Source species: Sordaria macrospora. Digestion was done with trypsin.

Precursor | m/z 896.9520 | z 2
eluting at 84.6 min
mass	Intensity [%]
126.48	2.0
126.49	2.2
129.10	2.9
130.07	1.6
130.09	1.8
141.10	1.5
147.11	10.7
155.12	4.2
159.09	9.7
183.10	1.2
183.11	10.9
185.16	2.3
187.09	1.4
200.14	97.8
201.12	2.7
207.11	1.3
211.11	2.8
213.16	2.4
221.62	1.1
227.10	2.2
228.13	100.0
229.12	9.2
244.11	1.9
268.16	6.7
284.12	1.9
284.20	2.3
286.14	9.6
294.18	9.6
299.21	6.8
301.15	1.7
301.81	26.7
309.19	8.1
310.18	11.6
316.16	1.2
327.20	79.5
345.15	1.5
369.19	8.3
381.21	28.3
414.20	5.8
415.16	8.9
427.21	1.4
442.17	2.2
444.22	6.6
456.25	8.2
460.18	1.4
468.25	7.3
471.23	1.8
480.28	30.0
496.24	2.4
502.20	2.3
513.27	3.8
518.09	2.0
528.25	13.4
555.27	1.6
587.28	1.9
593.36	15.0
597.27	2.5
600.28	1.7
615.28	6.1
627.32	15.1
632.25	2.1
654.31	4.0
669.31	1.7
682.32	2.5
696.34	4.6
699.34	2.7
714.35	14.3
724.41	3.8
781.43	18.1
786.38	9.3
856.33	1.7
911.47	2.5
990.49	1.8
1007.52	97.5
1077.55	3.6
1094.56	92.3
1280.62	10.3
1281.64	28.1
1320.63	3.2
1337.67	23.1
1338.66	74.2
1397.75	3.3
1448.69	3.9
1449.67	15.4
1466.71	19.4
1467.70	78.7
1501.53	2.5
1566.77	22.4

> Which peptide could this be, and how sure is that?
#1 NLVEGWSPEGMIVSFK [0.99]

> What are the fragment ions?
[(147.11, "y1"), (294.18, "y2"), (381.21, "y3"), (480.28, "y4"), (593.36, "y5"), (724.41, "y6"), (781.43, "y7"), (1007.52, "y9"), (1094.56, "y10"), (1280.62, "y11"), (1337.67, "y12"), (1466.71, "y13"), (228.13, "b2"), (327.20, "b3"), (456.25, "b4"), (513.27, "b5"), (699.34, "b6"), (786.38, "b7"), (129.10, "y1-H2O"), (130.09, "y1-NH3"), (990.49, "y9-NH3"), (1320.63, "y12-NH3"), (1448.69, "y13-H2O"), (1449.67, "y13-NH3"), (211.11, "b2-NH3"), (309.19, "b3-H2O"), (310.18, "b3-NH3"), (496.24, "b5-NH3"), (682.32, "b6-NH3"), (200.14, "a2"), (299.21, "a3"), (185.16, "internal-LV-CO"), (213.16, "internal-LV"), (227.10, "internal-PE"), (244.11, "internal-GW"), (284.12, "internal-PEG"), (286.14, "internal-VEG"), (415.16, "internal-PEGM"), (460.18, "internal-EGWS"), (528.25, "internal-PEGMI"), (627.32, "internal-PEGMIV"), (159.09, "immonium W")]

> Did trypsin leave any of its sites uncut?
No missed cleavages.

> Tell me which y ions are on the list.
y1, y2, y3, y4, y5, y6, y7, y9, y10, y11, y12 and y13.